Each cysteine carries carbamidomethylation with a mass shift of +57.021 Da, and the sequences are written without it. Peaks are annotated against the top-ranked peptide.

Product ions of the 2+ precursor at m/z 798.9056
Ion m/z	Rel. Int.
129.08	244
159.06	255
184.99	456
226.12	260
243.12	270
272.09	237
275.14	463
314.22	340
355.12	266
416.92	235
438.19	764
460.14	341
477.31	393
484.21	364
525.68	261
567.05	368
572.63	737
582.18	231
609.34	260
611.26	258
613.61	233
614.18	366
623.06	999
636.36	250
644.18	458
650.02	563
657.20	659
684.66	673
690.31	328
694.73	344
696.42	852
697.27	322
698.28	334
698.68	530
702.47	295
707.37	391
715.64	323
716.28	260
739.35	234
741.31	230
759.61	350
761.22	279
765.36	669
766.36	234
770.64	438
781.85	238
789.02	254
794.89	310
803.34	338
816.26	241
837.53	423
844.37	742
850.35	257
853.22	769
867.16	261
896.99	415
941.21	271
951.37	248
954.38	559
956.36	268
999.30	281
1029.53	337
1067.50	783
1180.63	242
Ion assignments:
- 129.08: y1-H2O
- 184.99: b2-NH3
- 272.09: b3-NH3
- 275.14: y3
- 438.19: y4
- 698.28: y13++
- 739.35: y7
- 853.22: y8
- 954.38: y9
- 1067.50: y10
- 1180.63: y11
Matches:
1. SNSQLLTNGMLYGAK | near certain
Molecular formula: C68H113N19O23S; Taxon: Trichodesmium erythraeum; Residues whose order the peaks leave open: S1-N2, S3-Q4, G9-L11, G13-K15

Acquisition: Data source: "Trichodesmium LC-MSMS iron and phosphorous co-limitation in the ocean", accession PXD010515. Sample organism: Trichodesmium erythraeum IMS101. The sample: strain: IMS101. Protein cleavage by trypsin. MS instrument: Orbitrap Fusion. Fragments were measured at unit resolution, so match them within 0.5 m/z.